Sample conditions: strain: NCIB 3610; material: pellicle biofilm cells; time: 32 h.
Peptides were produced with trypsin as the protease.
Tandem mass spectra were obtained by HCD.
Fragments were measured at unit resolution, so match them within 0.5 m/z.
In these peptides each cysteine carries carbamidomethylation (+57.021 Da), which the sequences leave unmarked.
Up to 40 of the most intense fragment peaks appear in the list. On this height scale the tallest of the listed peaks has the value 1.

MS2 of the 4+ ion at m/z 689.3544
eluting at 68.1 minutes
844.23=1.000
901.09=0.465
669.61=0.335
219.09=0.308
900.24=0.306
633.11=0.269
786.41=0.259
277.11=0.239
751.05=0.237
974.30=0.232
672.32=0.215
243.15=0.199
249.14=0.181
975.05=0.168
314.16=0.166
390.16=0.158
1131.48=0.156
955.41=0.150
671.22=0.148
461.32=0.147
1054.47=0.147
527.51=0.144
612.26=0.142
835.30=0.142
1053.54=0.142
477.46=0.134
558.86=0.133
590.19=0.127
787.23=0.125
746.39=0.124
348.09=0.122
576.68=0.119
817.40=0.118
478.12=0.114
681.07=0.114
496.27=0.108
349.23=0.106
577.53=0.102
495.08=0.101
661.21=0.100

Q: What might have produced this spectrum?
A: {"AFFEANQFLDAYNAVVHALHHLAR": "99%"}

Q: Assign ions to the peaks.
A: 844.23 (y15++); 901.09 (b16++); 669.61 (y12++); 219.09 (b2); 900.24 (y16++); 633.11 (y5); 786.41 (y14++); 751.05 (y13++); 974.30 (y17++); 955.41 (b8); 527.51 (y9++); 1053.54 (y9); 746.39 (y6); 348.09 (b3-H2O); 817.40 (y7); 496.27 (y4); 495.08 (b4)

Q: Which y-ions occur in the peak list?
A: y4, y5, y6, y7, y9, y12, y13, y14, y15, y16 and y17.

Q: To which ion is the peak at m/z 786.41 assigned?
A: Ion: y14++. m/z: 786.41. Corresponds to the last 14 residues (AYNAVVHALHHLAR), charge 2+.